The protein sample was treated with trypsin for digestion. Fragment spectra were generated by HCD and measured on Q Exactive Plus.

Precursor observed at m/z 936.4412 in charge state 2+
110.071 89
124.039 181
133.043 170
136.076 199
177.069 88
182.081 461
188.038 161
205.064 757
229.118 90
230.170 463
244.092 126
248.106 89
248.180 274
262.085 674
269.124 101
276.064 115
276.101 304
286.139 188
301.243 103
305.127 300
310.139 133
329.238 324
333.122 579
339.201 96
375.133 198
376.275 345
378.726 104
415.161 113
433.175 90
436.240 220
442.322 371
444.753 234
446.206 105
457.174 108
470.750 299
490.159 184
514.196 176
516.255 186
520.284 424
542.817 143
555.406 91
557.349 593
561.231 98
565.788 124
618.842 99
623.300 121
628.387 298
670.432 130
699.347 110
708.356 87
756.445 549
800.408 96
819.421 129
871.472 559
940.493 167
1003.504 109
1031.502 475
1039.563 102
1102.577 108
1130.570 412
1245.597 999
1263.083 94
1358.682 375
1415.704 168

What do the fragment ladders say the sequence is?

The precursor ion (m/z 936.4412, charge 2+) has a neutral mass of 1870.868 Da.

y ladder, starting at 19.018 for water plus a proton, read from the C-terminus:
y1 182.081: +163.063 = Y
y? 310.139: +128.058 = a gap consistent with Q, or A + G
y? 457.174: +147.035 = M(+15.99)
y? 514.196: +57.022 = G
Final y -> MH+: 1357.68 = residues left unassigned

b ions in order from the N-terminus, measured from a proton (1.007):
b1 329.238: +328.231 = V with the terminal +229.16
b2 442.322: +113.084 = L/I
b3 557.349: +115.027 = D
b4 628.387: +71.038 = A
b5 756.445: +128.058 = Q
b6 871.472: +115.027 = D
b7 1031.502: +160.030 = C(+57.02)
b8 1130.570: +99.068 = V
b9 1245.597: +115.027 = D
b10 1358.682: +113.085 = L/I
b11 1415.704: +57.022 = G

Reading, N- to C-terminus: [TMT6plex]-VLDAQDC[Carbamidomethyl]VDLGM[Oxidation][gap 128.058]Y (unresolved stretches are given as masses). Any L could be I.

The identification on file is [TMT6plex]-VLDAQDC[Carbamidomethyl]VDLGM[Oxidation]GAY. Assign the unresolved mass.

128.058: GA, 128.059 by calculation
The peptide's calculated mass is 1870.864 Da.

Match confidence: 99%
Ions assigned:
182.081: y1 +Y
310.139: y3 +GA
457.174: y4 +M[Oxidation]
514.196: y5 +G
329.238: b1 +[TMT6plex]-V
442.322: b2 +L
557.349: b3 +D
628.387: b4 +A
756.445: b5 +Q
871.472: b6 +D
1031.502: b7 +C[Carbamidomethyl]
1130.570: b8 +V
1245.597: b9 +D
1358.682: b10 +L
1415.704: b11 +G
301.243: a1
1003.504: a7
1102.577: a8
177.069: int GM[Oxidation]-CO
205.064: int GM[Oxidation]
229.118: int LD
244.092: int QD
262.085: int GM[Oxidation]G
276.064: int DC[Carbamidomethyl]
276.101: int M[Oxidation]GA
286.139: int DLG
333.122: int GM[Oxidation]GA
375.133: int DC[Carbamidomethyl]V
433.175: int DLGM[Oxidation]
490.159: int DC[Carbamidomethyl]VD
133.043: Imm-C(cam)
136.076: Imm-Y
230.170: cleaved tag